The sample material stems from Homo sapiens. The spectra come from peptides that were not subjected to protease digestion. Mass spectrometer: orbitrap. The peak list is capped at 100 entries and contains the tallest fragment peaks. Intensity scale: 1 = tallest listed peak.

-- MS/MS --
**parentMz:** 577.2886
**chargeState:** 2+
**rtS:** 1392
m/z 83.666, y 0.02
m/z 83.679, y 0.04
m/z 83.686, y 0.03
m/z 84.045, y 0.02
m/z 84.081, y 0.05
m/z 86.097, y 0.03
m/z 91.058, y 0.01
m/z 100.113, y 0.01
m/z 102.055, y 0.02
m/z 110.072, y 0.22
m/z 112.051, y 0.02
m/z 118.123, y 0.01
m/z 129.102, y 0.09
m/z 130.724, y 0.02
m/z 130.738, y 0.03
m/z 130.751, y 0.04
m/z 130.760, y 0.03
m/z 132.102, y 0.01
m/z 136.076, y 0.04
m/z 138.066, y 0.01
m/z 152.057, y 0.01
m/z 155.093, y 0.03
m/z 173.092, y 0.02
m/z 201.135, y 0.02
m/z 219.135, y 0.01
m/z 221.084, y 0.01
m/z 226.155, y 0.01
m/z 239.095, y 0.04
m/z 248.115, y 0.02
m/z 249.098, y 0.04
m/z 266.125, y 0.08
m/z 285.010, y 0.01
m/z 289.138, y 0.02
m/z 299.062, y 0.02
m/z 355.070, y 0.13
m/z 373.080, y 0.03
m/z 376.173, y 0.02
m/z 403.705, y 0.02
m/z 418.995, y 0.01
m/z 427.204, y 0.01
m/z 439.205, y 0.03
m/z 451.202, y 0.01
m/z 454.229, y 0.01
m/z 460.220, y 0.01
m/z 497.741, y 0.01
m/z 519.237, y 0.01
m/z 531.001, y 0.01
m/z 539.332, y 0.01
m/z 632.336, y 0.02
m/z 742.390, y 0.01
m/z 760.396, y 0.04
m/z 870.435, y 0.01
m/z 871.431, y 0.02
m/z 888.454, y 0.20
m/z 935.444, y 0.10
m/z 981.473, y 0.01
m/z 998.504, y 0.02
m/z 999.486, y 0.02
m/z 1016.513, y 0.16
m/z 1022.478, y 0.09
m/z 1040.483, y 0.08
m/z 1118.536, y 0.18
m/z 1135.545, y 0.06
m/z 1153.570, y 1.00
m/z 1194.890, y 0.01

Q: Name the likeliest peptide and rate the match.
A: HQQQRQESL - 99%

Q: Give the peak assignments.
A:
| m/z | ion |
|---|---|
| 84.05 | imm. E-H2O |
| 86.10 | imm. L/I |
| 102.06 | imm. E |
| 110.07 | imm. H |
| 132.10 | y1 |
| 219.14 | y2 |
| 248.12 | b2-H2O |
| 249.10 | b2-NH3 |
| 266.13 | b2 |
| 376.17 | b3-H2O |
| 403.71 | b6²⁺ |
| 632.34 | y5 |
| 742.39 | y6-H2O |
| 760.40 | y6 |
| 870.44 | y7-H2O |
| 871.43 | y7-NH3 |
| 888.45 | y7 |
| 935.44 | b7 |
| 998.50 | y8-H2O |
| 999.49 | y8-NH3 |
| 1016.51 | y8 |
| 1022.48 | b8 |
| 1153.57 | prec |

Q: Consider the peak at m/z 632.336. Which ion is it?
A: The annotation at m/z 632.336 is y5, which stands for the last 5 residues (RQESL), charge 1+.